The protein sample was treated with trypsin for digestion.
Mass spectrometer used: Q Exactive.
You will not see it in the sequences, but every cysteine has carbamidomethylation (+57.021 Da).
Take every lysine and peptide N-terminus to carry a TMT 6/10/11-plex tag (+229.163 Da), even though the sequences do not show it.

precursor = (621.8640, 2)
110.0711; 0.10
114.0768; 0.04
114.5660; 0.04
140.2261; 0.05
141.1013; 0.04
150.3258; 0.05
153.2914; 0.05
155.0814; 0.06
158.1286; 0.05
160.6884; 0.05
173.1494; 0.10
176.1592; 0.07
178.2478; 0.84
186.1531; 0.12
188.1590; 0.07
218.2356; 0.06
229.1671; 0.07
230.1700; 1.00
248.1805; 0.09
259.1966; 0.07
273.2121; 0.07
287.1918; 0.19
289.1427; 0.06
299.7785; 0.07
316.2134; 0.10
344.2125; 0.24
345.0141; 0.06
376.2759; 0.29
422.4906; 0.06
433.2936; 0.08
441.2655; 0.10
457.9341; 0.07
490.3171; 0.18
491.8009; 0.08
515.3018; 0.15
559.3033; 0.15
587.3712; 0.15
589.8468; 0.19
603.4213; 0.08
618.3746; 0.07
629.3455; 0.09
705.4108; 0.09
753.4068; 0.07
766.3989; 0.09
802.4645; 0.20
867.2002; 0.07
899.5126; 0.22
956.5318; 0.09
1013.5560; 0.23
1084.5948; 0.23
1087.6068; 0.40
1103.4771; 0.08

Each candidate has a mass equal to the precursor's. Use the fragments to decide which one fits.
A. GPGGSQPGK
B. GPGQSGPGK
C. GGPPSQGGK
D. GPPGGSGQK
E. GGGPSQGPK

Candidate C: GGPPSQGGK. b and y ions that find a matching peak: 6 for A, 7 for B, 12 for C, 4 for D and 5 for E.

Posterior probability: 99%
Marked peaks:
230.1700: cleaved tag
259.1966: a1
287.1918: b1
316.2134: a2
344.2125: b2
376.2759: y1
433.2936: y2
441.2655: b3
490.3171: y3
618.3746: y4
705.4108: y5
753.4068: b6
802.4645: y6
899.5126: y7
956.5318: y8